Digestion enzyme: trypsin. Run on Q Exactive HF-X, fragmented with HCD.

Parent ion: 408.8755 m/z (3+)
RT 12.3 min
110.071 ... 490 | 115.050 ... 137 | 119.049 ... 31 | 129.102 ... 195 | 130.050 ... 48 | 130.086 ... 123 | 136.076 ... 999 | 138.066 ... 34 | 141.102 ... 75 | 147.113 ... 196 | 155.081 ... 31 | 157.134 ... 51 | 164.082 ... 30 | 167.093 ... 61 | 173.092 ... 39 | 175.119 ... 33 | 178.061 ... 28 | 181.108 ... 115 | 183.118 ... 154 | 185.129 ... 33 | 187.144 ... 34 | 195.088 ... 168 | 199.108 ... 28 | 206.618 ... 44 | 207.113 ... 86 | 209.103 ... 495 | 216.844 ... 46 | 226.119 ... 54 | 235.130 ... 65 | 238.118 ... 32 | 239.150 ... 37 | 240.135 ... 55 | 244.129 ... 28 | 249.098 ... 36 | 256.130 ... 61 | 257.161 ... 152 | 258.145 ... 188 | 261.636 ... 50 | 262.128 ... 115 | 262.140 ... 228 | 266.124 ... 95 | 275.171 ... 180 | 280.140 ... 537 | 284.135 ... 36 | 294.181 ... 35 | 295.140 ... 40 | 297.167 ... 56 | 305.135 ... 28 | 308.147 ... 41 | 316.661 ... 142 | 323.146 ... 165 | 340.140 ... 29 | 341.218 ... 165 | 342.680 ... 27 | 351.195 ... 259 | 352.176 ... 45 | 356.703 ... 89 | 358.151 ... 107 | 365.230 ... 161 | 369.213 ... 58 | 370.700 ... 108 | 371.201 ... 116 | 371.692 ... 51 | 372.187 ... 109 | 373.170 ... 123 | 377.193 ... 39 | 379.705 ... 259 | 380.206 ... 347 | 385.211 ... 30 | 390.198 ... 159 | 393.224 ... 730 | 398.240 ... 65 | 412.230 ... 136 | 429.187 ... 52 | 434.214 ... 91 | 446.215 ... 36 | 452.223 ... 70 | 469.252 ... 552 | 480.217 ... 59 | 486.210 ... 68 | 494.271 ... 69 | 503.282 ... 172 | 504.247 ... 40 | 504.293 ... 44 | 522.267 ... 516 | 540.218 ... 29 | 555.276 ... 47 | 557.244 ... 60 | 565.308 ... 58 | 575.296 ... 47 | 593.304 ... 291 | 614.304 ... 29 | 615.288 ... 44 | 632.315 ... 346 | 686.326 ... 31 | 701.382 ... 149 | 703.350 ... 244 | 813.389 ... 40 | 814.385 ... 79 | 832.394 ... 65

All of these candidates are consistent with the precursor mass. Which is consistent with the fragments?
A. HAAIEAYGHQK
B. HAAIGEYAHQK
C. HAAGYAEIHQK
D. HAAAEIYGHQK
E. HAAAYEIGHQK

HAAIEAYGHQK (A).

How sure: 99%
What each peak is: immonium H 110.071, y1-H2O 129.102, y1-NH3 130.086, immonium Y 136.076, y1 147.113, int AI-CO 157.134, int GH-CO 167.093, a2 181.108, int AI 185.129, int GH 195.088, y3(2+) 206.618, b2 209.103, y4(2+) 235.130, y2-H2O 257.161, y2-NH3 258.145, b5(2+) 261.636, b3-H2O 262.128, int HQ 266.124, y2 275.171, b3 280.140, y5-NH3(2+) 308.147, y5(2+) 316.661, int GHQ 323.146, y6(2+) 352.176, int YGH 358.151, a4 365.230, int AAIE 385.211, b4 393.224, y3 412.230, int AYGH 429.187, y4-NH3 452.223, y4 469.252, int YGHQ 486.210, a5 494.271, b5 522.267, a6 565.308, b6-H2O 575.296, b6 593.304, y5-NH3 615.288, y5 632.315, y6-NH3 686.326, y6 703.350, b8 813.389, y7-H2O 814.385, y7 832.394